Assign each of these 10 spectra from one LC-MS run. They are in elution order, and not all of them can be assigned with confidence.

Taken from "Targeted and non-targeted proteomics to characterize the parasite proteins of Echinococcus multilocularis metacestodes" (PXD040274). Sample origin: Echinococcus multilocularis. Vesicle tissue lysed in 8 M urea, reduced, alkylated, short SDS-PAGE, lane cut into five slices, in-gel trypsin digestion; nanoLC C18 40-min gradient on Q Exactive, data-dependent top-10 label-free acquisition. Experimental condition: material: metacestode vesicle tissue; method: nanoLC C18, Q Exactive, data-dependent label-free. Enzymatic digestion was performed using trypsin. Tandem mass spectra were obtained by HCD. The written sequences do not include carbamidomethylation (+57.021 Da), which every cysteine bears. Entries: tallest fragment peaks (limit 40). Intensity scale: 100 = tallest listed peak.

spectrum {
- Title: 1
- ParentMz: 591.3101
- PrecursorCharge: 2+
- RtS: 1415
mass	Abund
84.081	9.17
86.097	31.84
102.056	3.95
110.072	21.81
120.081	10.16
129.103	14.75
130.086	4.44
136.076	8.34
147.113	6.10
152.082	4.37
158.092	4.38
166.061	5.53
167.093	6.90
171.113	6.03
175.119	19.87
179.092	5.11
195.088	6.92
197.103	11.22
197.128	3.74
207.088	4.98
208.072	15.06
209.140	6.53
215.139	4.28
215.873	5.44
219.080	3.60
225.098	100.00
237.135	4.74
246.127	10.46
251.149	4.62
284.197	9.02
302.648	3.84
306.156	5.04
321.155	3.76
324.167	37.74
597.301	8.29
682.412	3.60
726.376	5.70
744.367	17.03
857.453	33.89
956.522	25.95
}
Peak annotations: 175.119 (y1); 597.301 (y5); 744.367 (y6); 857.453 (y7); 956.522 (y8); 225.098 (b2); 324.167 (b3); 158.092 (y1-NH3); 321.155 (y2-NH3); 207.088 (b2-H2O); 306.156 (b3-H2O); 197.103 (a2); 209.140 (int HV-CO); 237.135 (int HV); 86.097 (Imm-L/I); 110.072 (Imm-H); 120.081 (Imm-F); 136.076 (Imm-Y)
Candidates, best first:
* SHVLFSTAYR via the M+1 peak	high
Modifications: none
Elemental formula: C54H81N15O15
Protein match: LIN 24 Twenty four Like family member (EmuJ_000170700, A0A087VZN7)
Protein positions: 94-103
Protein's organism: Echinococcus multilocularis

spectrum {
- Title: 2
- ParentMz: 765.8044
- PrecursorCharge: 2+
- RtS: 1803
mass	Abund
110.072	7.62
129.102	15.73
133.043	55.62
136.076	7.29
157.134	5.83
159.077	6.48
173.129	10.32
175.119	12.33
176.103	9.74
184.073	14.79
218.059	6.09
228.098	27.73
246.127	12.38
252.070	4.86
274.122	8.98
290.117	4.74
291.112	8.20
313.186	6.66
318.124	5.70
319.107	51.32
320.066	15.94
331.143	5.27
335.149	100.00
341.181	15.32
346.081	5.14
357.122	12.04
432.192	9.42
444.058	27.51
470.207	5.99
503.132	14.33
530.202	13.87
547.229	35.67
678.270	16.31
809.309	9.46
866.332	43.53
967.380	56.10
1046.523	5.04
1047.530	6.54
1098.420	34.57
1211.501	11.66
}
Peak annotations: 175.119 (y1); 335.149 (y2); 547.229 (y4); 678.270 (y5); 809.309 (y6); 866.332 (y7); 967.380 (y8); 1098.420 (y9); 1211.501 (y10); 159.077 (b2); 319.107 (b3); 432.192 (b4); 318.124 (y2-NH3); 530.202 (y4-NH3); 291.112 (a3); 218.059 (int GC); 246.127 (int CL-CO); 274.122 (int CL); 290.117 (int MTG); 331.143 (int GCL); 133.043 (Imm-C(cam))
Candidates, best first:
* TGCLMTGMMPDCR via the M+1 peak	high
Modifications: only the fixed ones
Elemental formula: C58H100N18O20S5
Protein match: Proteasome subunit alpha type-6 (EmuJ_000877400, A0A068YCY5)
Protein positions: 76-88
Protein's organism: Echinococcus multilocularis

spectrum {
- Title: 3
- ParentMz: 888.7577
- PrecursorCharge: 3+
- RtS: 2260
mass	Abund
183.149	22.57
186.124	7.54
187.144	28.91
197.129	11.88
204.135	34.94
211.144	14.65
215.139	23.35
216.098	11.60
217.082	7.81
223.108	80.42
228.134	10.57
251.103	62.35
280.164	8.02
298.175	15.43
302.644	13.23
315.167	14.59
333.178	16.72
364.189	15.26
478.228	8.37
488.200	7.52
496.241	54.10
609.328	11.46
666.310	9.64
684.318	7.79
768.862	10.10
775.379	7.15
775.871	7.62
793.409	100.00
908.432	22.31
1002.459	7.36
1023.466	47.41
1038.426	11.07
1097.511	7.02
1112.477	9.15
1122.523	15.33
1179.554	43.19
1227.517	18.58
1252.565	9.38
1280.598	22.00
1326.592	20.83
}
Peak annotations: 204.135 (y2); 333.178 (y3); 496.241 (y4); 609.328 (y5); 793.409 (y7); 908.432 (y8); 1023.466 (y9); 1122.523 (y10); 1179.554 (y11); 1280.598 (y12); 251.103 (b2); 364.189 (b3); 478.228 (b4); 666.310 (b6); 186.124 (y2-H2O); 315.167 (y3-H2O); 1038.426 (b10-H2O); 1252.565 (b12-H2O); 223.108 (a2); 187.144 (int IT-CO); 197.129 (int IT-H2O); 215.139 (int IT); 216.098 (int NT); 217.082 (int TD); 228.134 (int LN); 280.164 (int PSI-H2O); 298.175 (int PSI)
Candidates, best first:
* SYLNTSSTDSITLTGVDDPSIYEGK via the M+1 peak	high
Modifications: none
Elemental formula: C114H179N27O46
Protein match: Hypoxanthine phosphoribosyltransferase (EmuJ_000758800, A0A068YCV1)
Protein positions: 153-177
Protein's organism: Echinococcus multilocularis

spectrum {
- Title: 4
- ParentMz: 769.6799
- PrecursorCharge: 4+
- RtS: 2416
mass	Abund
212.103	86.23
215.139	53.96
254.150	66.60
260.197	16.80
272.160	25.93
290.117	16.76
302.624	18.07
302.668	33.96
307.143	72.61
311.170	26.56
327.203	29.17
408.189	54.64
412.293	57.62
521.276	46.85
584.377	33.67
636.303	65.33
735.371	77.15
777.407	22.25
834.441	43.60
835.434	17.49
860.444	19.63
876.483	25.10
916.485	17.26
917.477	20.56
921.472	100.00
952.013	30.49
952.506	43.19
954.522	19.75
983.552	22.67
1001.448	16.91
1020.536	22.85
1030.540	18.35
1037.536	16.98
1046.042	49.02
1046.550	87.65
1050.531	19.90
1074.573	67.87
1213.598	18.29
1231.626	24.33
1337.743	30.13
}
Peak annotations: 260.197 (y2); 584.377 (y5); 983.552 (y9); 1337.743 (y12); 412.293 (b4)
Candidates, best first:
* ALKVPFETHEM[Oxidation]LIVLPEKNDGLPNLLK via the M+1 peak	low

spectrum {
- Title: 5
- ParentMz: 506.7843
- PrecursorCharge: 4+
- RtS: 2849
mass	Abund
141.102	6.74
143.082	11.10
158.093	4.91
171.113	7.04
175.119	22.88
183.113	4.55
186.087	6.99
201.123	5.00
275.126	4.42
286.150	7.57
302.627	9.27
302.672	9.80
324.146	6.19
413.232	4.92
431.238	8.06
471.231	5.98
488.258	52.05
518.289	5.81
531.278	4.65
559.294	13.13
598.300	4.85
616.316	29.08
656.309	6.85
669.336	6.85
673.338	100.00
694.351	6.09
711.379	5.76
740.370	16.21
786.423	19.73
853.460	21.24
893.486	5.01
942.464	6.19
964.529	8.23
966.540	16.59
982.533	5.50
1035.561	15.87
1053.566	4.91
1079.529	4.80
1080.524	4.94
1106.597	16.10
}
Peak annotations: 175.119 (y1); 431.238 (y3); 488.258 (y4); 559.294 (y5); 616.316 (y6); 673.338 (y7); 786.423 (y8); 143.082 (b2); 669.336 (b6); 740.370 (b7); 853.460 (b8); 966.540 (b9); 1053.566 (b10); 158.093 (y1-NH3); 286.150 (y2-NH3); 471.231 (y4-NH3); 656.309 (y7-NH3); 1035.561 (b10-H2O); 518.289 (b10-H2O(2+)); 1106.597 (b11-H2O); 171.113 (int LG); 183.113 (int LS-H2O); 186.087 (int GQ); 201.123 (int LS)
Candidates, best first:
* AAFLEHALLSAILGGAGQQR via the M+1 peak	high
Modifications: none
Elemental formula: C90H147N27O26
Protein match: COP9 signalosome complex subunit 4 (EmuJ_000688950, A0A068Y3M9)
Protein positions: 227-246
Protein's organism: Echinococcus multilocularis

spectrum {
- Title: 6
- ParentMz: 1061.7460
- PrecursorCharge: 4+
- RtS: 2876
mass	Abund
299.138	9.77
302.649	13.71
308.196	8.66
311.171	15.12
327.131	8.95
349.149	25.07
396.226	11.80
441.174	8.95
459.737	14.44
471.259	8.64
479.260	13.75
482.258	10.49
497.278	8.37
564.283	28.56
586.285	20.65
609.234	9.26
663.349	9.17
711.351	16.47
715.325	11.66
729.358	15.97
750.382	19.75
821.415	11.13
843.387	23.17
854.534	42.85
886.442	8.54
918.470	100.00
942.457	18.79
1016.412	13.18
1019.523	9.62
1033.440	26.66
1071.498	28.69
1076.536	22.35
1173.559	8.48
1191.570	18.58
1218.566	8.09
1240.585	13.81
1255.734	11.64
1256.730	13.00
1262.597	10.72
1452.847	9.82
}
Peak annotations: 564.283 (y5); 663.349 (y6); 750.382 (y7); 821.415 (y8); 918.470 (y9); 459.737 (y9(2+)); 1019.523 (y10); 1076.536 (y11); 1191.570 (y12); 1262.597 (y13); 1240.585 (y23(2+)); 349.149 (b3); 1033.440 (b8); 1173.559 (y12-H2O); 609.234 (b5-NH3); 1016.412 (b8-NH3); 299.138 (int YY-CO); 308.196 (int PPL); 327.131 (int YY); 396.226 (int PGGAL); 441.174 (int YYN); 471.259 (int PPLY); 586.285 (int PPLYD); 715.325 (int PPLYDE)
Candidates, best first:
* GQYYNPYFPGGALTMTPPLYDEQVEFADGTPASVSQMAK via the M+3 peak	fairly high
Modifications: none
Elemental formula: C192H278N44O61S2
Protein match: Ubiquinol cytochrome c reductase cytochrome c1 (EmuJ_000190600, A0A087W082)
Protein positions: 197-235
Protein's organism: Echinococcus multilocularis

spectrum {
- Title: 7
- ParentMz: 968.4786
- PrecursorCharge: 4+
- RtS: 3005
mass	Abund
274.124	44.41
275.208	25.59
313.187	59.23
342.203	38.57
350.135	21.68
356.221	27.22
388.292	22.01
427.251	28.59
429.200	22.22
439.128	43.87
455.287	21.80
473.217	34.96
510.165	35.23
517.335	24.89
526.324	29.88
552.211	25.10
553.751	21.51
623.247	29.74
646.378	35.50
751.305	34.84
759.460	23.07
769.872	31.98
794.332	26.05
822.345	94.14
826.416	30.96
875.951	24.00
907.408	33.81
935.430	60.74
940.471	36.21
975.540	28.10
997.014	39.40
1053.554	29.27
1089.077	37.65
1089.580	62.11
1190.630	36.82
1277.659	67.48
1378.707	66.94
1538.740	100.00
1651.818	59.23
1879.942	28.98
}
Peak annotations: 275.208 (y2); 388.292 (y3); 517.335 (y4); 646.378 (y5); 759.460 (y6); 975.540 (y8); 1089.580 (y9); 1190.630 (y10); 1277.659 (y11); 1378.707 (y12); 1538.740 (y13); 769.872 (y13(2+)); 1651.818 (y14); 826.416 (y14(2+)); 875.951 (y15(2+)); 1879.942 (y16); 940.471 (y16(2+)); 997.014 (y17(2+)); 1053.554 (y18(2+)); 1089.077 (y19(2+)); 313.187 (b3); 473.217 (b4); 751.305 (b6); 822.345 (b7); 935.430 (b8); 274.124 (int LC); 342.203 (int IEV); 350.135 (int YDA); 356.221 (int LIE); 429.200 (int DELA); 439.128 (int CYD); 455.287 (int LIEV); 510.165 (int CYDA); 552.211 (int LCYD)
Candidates, best first:
* AQLCYDAINGAGTDELALIEVICTSTNSEIEELKK via the M+2 peak	high
Modifications: only the fixed ones
Elemental formula: C164H270N42O61S2
Protein match: Annexin (EmuJ_000041200, A0A087VWP5)
Protein positions: 100-134
Protein's organism: Echinococcus multilocularis

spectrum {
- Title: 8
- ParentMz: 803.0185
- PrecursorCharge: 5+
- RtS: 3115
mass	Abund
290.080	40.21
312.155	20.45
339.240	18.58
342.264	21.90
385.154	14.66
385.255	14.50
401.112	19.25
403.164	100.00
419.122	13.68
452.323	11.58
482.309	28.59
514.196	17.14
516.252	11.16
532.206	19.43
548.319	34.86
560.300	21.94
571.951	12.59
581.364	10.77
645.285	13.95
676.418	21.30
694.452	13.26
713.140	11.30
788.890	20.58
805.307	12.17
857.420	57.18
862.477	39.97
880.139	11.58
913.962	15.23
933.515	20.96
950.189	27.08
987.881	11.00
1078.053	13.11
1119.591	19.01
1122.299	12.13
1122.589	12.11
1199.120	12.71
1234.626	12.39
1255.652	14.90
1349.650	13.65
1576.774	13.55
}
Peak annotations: 385.255 (y3); 548.319 (y4); 676.418 (y5); 862.477 (y7); 933.515 (y8); 1119.591 (y9); 560.300 (y9(2+)); 1234.626 (y10); 1349.650 (y11); 1576.774 (y13); 788.890 (y13(2+)); 857.420 (y14(2+)); 571.951 (y14(3+)); 913.962 (y15(2+)); 1078.053 (y18(2+)); 1199.120 (y20(2+)); 1255.652 (y21(2+)); 880.139 (y22(3+)); 950.189 (y24(3+)); 987.881 (y25(3+)); 403.164 (b3); 516.252 (b4); 645.285 (b5); 385.154 (b3-H2O); 290.080 (int EC); 339.240 (int PLK); 401.112 (int ECE-H2O); 419.122 (int ECE); 452.323 (int LPLK); 532.206 (int ECLE); 581.364 (int PLKLE); 694.452 (int PLKLEI)
Candidates, best first:
* LECLECEILPLKLEITNLIHNLDDWAGEKYIPR via the M+3 peak	high
Modifications: only the fixed ones
Elemental formula: C180H287N45O54S2
Protein match: Aldehyde dehydrogenase (A0A068Y8L2)
Protein positions: 53-85
Protein's organism: Echinococcus multilocularis

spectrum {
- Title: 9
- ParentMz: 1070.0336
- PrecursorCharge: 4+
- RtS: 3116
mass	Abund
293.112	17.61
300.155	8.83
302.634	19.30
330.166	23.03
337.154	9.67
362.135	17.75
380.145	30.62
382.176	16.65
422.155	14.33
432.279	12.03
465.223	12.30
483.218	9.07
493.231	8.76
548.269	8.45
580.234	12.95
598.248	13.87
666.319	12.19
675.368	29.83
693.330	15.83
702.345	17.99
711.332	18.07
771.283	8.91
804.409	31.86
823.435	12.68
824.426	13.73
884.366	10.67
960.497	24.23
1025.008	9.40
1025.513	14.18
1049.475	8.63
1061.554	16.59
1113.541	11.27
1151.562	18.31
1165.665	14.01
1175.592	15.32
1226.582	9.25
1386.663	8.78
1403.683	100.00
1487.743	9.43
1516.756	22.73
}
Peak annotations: 432.279 (y4); 675.368 (y7); 804.409 (y8); 960.497 (y10); 1061.554 (y11); 1175.592 (y12); 1403.683 (y14); 702.345 (y14(2+)); 1516.756 (y15); 1113.541 (y21(2+)); 382.176 (b3); 483.218 (b4); 598.248 (b5); 711.332 (b6); 824.426 (b7); 1025.513 (b17(2+)); 1386.663 (y14-NH3); 580.234 (b5-H2O); 693.330 (b6-H2O); 293.112 (int EY); 300.155 (int LGE); 330.166 (int TDL); 362.135 (int YTD-H2O); 380.145 (int YTD); 422.155 (int EYE); 493.231 (int YTDL)
Candidates, best first:
* AFYTDLLGEYEEYITKLFGYDKVLPMNTGVEGGETALK via the M+2 peak	fairly high
Modifications: none
Elemental formula: C197H296N42O62S
Protein match: Ornithine aminotransferase (EmuJ_001032200, U6I0U1)
Protein positions: 86-123
Protein's organism: Echinococcus multilocularis

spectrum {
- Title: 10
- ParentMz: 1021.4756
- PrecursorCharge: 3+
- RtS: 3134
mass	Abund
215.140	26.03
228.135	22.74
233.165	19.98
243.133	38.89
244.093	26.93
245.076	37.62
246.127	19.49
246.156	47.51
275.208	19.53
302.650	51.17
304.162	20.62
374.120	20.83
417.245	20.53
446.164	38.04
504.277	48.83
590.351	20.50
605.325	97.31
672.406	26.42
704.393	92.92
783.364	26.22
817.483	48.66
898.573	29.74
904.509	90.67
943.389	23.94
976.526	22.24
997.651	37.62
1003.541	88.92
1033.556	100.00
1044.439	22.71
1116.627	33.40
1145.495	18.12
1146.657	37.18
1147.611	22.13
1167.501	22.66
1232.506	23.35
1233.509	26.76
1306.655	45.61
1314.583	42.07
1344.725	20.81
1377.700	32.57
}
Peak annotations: 304.162 (y2); 417.245 (y3); 504.277 (y4); 605.325 (y5); 704.393 (y6); 817.483 (y7); 904.509 (y8); 1033.556 (y9); 1306.655 (y11); 1377.700 (y12); 244.093 (b2); 446.164 (b4-H2O); 215.140 (int LE-CO); 243.133 (int LE); 245.076 (int DE); 374.120 (int DEE)
Candidates, best first:
* ENYGLEYELSDEELACLESLVTSLER via the M+1 peak	medium
* EN[Deamidated]YGLEYELSDEELACLESLVTSLER	very low
Protein match: Metaxin 1 (EmuJ_000092500, A0A087VYH0)
Protein positions: 72-97
Protein's organism: Echinococcus multilocularis